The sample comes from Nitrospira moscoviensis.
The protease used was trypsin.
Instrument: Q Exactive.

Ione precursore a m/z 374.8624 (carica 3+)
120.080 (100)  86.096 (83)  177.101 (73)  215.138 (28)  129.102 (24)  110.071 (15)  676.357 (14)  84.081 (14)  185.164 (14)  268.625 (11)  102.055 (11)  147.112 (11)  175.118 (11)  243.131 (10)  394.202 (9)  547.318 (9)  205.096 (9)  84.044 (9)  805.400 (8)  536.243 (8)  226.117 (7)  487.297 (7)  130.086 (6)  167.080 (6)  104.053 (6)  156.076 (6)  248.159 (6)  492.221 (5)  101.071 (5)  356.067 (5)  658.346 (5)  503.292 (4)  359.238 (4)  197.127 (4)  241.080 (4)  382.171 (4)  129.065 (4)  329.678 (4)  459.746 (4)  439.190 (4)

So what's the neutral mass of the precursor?
1121.565 Da. Working: subtract the proton mass 1.00728 from the m/z, then multiply by 3.

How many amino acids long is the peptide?
Number of residues: 10.

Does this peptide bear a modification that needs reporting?
Negative.

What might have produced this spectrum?
#1 GFLEEGNKTK 0.99

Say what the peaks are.
84.044 [immonium E-H2O], 84.081 [immonium K-NH3], 86.096 [immonium L/I], 102.055 [immonium E], 120.080 [immonium F], 129.102 [y1-H2O], 130.086 [y1-NH3], 147.112 [y1], 177.101 [a2], 205.096 [b2], 215.138 [internal-LE-CO], 243.131 [internal-LE], 248.159 [y2], 329.678 [y6-H2O^2+], 394.202 [y7-H2O^2+], 459.746 [y8^2+], 547.318 [y5], 658.346 [y6-H2O], 676.357 [y6], 805.400 [y7]

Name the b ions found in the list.
b2.